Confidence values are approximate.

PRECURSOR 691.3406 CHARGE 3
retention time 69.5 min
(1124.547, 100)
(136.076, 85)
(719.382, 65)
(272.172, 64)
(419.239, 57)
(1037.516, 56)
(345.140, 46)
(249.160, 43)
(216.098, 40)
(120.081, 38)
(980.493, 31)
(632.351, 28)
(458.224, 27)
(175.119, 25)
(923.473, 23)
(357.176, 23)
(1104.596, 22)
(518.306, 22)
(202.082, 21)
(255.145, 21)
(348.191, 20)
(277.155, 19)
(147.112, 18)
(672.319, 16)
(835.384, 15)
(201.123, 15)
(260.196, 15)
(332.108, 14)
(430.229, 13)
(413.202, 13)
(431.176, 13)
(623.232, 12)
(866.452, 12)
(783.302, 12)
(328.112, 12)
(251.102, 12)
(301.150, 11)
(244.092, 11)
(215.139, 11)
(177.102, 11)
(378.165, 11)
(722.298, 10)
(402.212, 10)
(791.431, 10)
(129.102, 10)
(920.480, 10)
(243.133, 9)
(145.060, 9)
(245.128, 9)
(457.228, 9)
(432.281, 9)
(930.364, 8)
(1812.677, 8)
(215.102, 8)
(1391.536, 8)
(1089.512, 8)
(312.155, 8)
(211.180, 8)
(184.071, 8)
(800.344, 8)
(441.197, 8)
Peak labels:
175.12	y1 +R
272.17	y2 +P
419.24	y3 +F
518.31	y4 +V
632.35	y5 +N
719.38	y6 +S
866.45	y7 +F
923.47	y8 +G
980.49	y9 +G
1037.52	y10 +G
1124.55	y11 +S
216.10	b2 +TN
345.14	b3 +E
458.22	b4 +I
672.32	b6 +VD
835.38	b7 +Y
255.15	y2-17
402.21	y3-17
328.11	b3-17
441.20	b4-17
430.23	a4
145.06	internal SG
184.07	internal SN-18
201.12	internal IS
202.08	internal SN
215.10	internal VD
215.14	internal EI-28
243.13	internal EI
244.09	internal NE
245.13	internal FP
249.16	internal YI-28
277.16	internal YI
301.15	internal SNV
357.18	internal NEI
378.17	internal VDY
457.23	internal EIVD
120.08	immonium F
136.08	immonium Y
Candidate: TNEIVDYISGGGFSNVFPR - firm, 99%
Chemical formula: C93H138N24O30
Intensity explained: 80%
Cleavages seen: 16 of 18
Protein match: Tripeptidyl-peptidase 1 (TPP1, O14773)
Residues: 400-418
Order not fixed by the main ion series: T1-N2, V5-D6

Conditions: The sample material stems from Homo sapiens. Recorded for this sample: clinical group: histologically normal; time: adult; material: monocytes; extract: basic reversed-phase peptide fractionation; method: basic reversed-phase fractionation, LTQ Orbitrap Elite; fraction: 04. Acquired with HCD fragmentation.